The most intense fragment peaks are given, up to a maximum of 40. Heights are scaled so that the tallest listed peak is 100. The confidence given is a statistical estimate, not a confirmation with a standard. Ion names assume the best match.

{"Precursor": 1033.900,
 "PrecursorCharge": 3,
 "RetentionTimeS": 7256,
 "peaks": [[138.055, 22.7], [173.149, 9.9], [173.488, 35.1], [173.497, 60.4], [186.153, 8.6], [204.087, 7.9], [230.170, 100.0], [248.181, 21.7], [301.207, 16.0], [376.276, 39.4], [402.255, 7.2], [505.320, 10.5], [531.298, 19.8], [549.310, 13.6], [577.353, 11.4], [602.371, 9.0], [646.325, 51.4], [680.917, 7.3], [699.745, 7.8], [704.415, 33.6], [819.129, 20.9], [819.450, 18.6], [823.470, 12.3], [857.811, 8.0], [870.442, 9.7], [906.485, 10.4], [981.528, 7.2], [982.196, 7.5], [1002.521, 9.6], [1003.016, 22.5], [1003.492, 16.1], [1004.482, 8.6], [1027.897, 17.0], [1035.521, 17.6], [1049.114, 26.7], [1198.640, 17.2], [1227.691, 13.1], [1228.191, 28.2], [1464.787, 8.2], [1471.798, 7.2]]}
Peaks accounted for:
tag ion 230.170
b4 646.325
y1 376.276
y4 704.415
y15 2+ iso1 1228.191
y12 2+ 1049.114
b3 531.298
b15 2+ 1198.640
precursor-H2O 3+ 1027.897
b1 301.207
y15 2+ 1227.691
y2 505.320
b11 2+ 870.442
y8 2+ 680.917
b2 402.255
Top candidate: [TMT6plex]-ATEDELDK[TMT6plex]YSEALK[TMT6plex]DAQEK[TMT6plex] (very strong, 99%)
Modifications: a TMT 6/10/11-plex tag on the N-terminus, a TMT 6/10/11-plex tag on K8, a TMT 6/10/11-plex tag on K14 and a TMT 6/10/11-plex tag on K19
Formula: C124[13C]16H227N27[15N]4O46
Monoisotopic mass: 3098.6795 Da
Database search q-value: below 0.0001
Precursor neutral mass: 3098.678 Da

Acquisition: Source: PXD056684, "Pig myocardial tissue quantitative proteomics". In terms of species, the sample is from Sus scrofa domesticus. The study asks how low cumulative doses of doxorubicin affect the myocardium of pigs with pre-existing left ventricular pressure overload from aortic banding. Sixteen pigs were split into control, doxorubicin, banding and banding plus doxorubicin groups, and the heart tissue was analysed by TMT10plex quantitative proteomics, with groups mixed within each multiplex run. Sample details: strain: Large White; material: myocardial tissue. The protein sample was treated with trypsin for digestion. MS2 spectra: HCD, acquired on Orbitrap Fusion.